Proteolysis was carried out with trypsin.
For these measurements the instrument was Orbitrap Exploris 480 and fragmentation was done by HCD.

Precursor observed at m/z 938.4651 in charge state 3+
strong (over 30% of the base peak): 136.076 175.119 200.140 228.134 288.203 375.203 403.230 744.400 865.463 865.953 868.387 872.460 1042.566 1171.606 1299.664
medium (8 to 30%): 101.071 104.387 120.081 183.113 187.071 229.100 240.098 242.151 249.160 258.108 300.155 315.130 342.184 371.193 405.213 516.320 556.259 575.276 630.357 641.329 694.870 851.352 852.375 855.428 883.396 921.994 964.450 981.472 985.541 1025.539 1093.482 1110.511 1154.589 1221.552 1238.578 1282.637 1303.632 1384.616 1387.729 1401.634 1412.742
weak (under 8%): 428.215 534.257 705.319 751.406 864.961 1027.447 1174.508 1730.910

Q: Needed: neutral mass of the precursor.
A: 2812.373 Da, obtained as 3 × (m/z − 1.00728).

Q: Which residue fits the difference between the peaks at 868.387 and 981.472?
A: It works out to 113.085, which fits leucine or isoleucine (L/I) (residue mass 113.084).

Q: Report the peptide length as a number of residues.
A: 23 residues in total.

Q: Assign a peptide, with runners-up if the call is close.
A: NLFTDNYLEQYIQEGLQNNLDIR
Posterior probability: 99%
Runners-up: none

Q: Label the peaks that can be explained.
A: [(1042.566, "y9"), (288.203, "y2"), (744.400, "y6"), (872.460, "y7"), (200.140, "a2"), (1171.606, "y10"), (136.076, "immonium Y"), (1299.664, "y11"), (175.119, "y1"), (228.134, "b2"), (403.230, "y3"), (375.203, "b3"), (868.387, "b7"), (1282.637, "y11-17"), (258.108, "int(EQ)"), (1238.578, "b10"), (120.081, "immonium F"), (985.541, "y8"), (1412.742, "y12"), (855.428, "y7-17"), (630.357, "y5"), (981.472, "b8"), (300.155, "int(EGL)"), (1401.634, "b11"), (851.352, "b7-17"), (101.071, "immonium Q"), (964.450, "b8-17"), (242.151, "int(IQ)"), (315.130, "int(QEG)"), (1110.511, "b9"), (1221.552, "b10-17"), (187.071, "int(EG)"), (371.193, "int(LEQ)"), (516.320, "y4"), (1093.482, "b9-17"), (641.329, "y11-18^2"), (240.098, "int(EQ-18)"), (1025.539, "y9-17"), (405.213, "int(QYI)"), (1154.589, "y10-17"), (1384.616, "b11-17"), (705.319, "b6"), (428.215, "int(IQEG)"), (534.257, "int(YLEQ)")]

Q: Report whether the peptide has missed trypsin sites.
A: Missed sites: 0.

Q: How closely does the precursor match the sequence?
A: The theoretical value, m/z 938.4629, yields a relative error of +2.4 ppm.

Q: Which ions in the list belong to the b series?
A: b2, b3, b6, b7, b8, b9, b10 and b11.